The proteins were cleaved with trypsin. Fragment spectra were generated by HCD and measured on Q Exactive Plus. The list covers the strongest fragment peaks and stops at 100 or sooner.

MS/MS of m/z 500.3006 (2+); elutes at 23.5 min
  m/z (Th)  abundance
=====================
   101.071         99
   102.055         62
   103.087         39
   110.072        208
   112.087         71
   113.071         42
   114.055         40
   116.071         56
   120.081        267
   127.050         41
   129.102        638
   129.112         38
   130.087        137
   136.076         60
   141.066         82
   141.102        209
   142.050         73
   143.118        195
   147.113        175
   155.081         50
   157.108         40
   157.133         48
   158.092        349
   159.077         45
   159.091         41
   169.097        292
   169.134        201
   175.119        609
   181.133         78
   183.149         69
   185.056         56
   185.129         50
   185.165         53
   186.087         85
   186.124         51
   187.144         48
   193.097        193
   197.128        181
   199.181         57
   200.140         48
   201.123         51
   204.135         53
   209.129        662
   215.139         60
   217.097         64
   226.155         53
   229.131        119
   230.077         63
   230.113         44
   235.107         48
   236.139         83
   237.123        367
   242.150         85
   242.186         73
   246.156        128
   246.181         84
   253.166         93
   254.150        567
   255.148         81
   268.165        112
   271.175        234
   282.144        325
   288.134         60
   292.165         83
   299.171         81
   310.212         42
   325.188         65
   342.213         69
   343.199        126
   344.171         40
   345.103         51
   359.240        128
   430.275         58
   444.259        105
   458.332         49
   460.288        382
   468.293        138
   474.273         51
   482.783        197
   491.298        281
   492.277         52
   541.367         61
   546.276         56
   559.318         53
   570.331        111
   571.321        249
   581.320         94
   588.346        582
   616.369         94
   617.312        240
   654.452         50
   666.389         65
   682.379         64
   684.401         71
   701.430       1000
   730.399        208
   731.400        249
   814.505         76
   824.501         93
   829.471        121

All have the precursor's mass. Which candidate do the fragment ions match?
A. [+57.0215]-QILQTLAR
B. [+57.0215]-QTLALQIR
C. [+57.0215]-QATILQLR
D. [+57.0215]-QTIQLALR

A - [+57.0215]-QILQTLAR. Count the b and y ions that match: 8 for A, 3 for B, 3 for C and 4 for D.

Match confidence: fairly high
Fragment ions: y1 = 175.119, y2 = 246.156, y3 = 359.240, y4 = 460.288, y5 = 588.346, y6 = 701.430, b1 = 186.087, b2 = 299.171, y1-H2O = 157.108, y2-NH3 = 229.131, y3-NH3 = 342.213, y5-H2O = 570.331, y5-NH3 = 571.321, y6-NH3 = 684.401, b2-NH3 = 282.144, a1 = 158.092, a2 = 271.175, parent-H2O²⁺ = 491.298, LQT-H2O internal = 325.188, LQT internal = 343.199, Q immonium = 101.071, R-NH3 immonium = 112.087, R immonium = 129.112